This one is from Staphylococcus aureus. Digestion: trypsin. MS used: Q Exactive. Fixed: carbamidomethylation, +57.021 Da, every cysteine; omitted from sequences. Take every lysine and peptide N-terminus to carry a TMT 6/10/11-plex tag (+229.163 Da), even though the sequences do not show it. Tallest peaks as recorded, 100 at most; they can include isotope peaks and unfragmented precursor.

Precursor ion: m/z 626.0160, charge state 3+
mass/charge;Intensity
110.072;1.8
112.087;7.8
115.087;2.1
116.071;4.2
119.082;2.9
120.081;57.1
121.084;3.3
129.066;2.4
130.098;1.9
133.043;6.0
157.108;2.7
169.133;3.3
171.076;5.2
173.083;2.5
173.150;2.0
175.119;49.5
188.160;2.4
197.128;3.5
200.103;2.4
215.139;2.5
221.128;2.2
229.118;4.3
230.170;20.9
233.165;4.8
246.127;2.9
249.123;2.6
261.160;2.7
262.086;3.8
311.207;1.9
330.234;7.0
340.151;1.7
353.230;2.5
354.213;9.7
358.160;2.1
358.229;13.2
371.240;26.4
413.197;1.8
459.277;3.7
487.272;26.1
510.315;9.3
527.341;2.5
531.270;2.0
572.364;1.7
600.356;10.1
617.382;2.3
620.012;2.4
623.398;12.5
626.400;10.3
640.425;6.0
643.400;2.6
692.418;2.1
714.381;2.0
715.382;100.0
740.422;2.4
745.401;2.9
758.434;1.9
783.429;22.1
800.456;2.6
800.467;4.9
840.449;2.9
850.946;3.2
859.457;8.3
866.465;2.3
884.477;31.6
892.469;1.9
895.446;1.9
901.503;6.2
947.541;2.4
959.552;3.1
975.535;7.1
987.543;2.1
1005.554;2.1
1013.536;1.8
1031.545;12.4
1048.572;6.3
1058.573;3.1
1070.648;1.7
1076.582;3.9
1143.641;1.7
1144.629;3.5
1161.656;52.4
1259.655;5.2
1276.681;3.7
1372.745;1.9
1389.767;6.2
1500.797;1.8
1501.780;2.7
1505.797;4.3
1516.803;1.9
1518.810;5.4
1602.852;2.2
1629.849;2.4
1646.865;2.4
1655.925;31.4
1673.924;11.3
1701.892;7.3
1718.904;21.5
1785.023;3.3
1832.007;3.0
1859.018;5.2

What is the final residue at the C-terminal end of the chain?
Arginine (R).

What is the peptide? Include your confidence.
QELDLFTCLRPVR (confidence 99%)

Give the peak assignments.
112.087: imm. R-NH3
120.081: imm. F
121.084: imm. F iso1
133.043: imm. C(cam)
157.108: y1-H2O
169.133: internal PV-CO
175.119: y1
197.128: internal PV
221.128: internal FT-CO
229.118: internal LD
230.170: whole tag
233.165: internal LF-CO
249.123: internal FT
261.160: internal LF
262.086: internal TC
330.234: a1
340.151: internal ELD-H2O
353.230: y3-H2O
354.213: y3-NH3
358.160: internal ELD
358.229: b1
371.240: y3
459.277: a2
487.272: b2
510.315: y4-NH3
527.341: y4
531.270: internal TCLR
572.364: a3
600.356: b3
620.012: p-H2O³⁺
623.398: y5-NH3
640.425: y5
715.382: b4
783.429: y6-NH3
800.456: y6
884.477: y7-NH3
901.503: y7
947.541: a6
975.535: b6
1031.545: y8-NH3
1048.572: y8
1058.573: b7-H2O
1076.582: b7
1143.641: y9-H2O
1144.629: y9-NH3
1161.656: y9
1259.655: y10-NH3
1276.681: y10
1372.745: y11-NH3
1389.767: y11
1500.797: y12-H2O
1501.780: y12-NH3
1505.797: b10
1518.810: y12
1602.852: b11

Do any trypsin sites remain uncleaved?
None.

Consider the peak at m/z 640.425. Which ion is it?
The peak at m/z 640.425 belongs to y5, i.e. the last 5 residues (LRPVR), charge 1+.

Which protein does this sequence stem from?
Isocitrate dehydrogenase [NADP] (icd, P65099), residues 110 to 122.